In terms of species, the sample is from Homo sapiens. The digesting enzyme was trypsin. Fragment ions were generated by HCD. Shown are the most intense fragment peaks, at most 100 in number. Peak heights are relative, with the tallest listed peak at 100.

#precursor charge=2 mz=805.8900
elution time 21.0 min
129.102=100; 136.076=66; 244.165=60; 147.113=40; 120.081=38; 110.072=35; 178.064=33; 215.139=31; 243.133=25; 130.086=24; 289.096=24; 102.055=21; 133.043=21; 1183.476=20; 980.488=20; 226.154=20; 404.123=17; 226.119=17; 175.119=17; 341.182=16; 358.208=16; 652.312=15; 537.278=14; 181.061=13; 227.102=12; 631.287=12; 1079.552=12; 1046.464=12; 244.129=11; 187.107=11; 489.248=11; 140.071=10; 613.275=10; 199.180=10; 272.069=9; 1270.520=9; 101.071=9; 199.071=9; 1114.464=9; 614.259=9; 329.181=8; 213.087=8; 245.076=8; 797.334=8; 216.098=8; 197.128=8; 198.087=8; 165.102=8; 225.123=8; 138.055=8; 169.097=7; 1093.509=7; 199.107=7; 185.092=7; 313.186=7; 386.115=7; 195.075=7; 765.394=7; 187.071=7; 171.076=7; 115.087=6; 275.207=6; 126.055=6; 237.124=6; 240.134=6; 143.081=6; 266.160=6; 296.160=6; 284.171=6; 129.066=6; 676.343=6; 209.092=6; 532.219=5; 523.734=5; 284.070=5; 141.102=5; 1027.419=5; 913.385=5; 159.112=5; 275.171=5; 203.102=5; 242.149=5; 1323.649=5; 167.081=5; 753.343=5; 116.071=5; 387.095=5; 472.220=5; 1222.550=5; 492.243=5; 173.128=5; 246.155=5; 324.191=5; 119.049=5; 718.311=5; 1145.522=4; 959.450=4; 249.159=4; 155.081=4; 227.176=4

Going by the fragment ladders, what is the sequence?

The precursor appears at m/z 805.8900 with charge 2+; its neutral mass is 1609.765 Da.

Starting from water plus a proton (19.018), the y series reads from the C-terminus:
y1 147.113: +128.095 = K
y2 244.165: +97.052 = P
y3 358.208: +114.043 = N
y4 489.248: +131.040 = M
y5 652.312: +163.064 = Y
y6 765.394: +113.082 = L/I
y8 980.488: +215.094 = a mass that would fit N + T, or Q + S
y9 1079.552: +99.064 = V
Remaining mass between the last y ion and MH+: 531.22 = a gap, left open

b ladder, starting at 1.007 for a proton, read from the N-terminus:
b2 289.096: +288.089 = a mass that would fit C(+57.02) + Q
b3 404.123: +115.027 = D
b4 532.219: +128.096 = K
b5 631.287: +99.068 = V
b6 718.311: +87.024 = S

From b 718.311, y 765.394 and the neutral mass: 128.07 = Q

So far the sequence reads <288.089>DKVSQLYMNPK, with masses in place of the unread parts. Any L could be I.

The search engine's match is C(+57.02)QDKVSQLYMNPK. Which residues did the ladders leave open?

Gap 288.089 -> C(+57.02)Q (288.089)
Peptide mass: 1609.759 Da (calculated).

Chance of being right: 99%
Peaks accounted for: 147.113 -> y1, 244.165 -> y2, 358.208 -> y3, 489.248 -> y4, 652.312 -> y5, 765.394 -> y6, 980.488 -> y8, 1079.552 -> y9, 289.096 -> b2, 404.123 -> b3, 532.219 -> b4, 631.287 -> b5, 718.311 -> b6, 129.102 -> y1-H2O, 130.086 -> y1-NH3, 226.154 -> y2-H2O, 341.182 -> y3-NH3, 472.220 -> y4-NH3, 272.069 -> b2-NH3, 386.115 -> b3-H2O, 387.095 -> b3-NH3, 613.275 -> b5-H2O, 614.259 -> b5-NH3, 133.043 -> a1, 329.181 -> int(SQL), 492.243 -> int(SQLY), 101.071 -> imm Q, 136.076 -> imm Y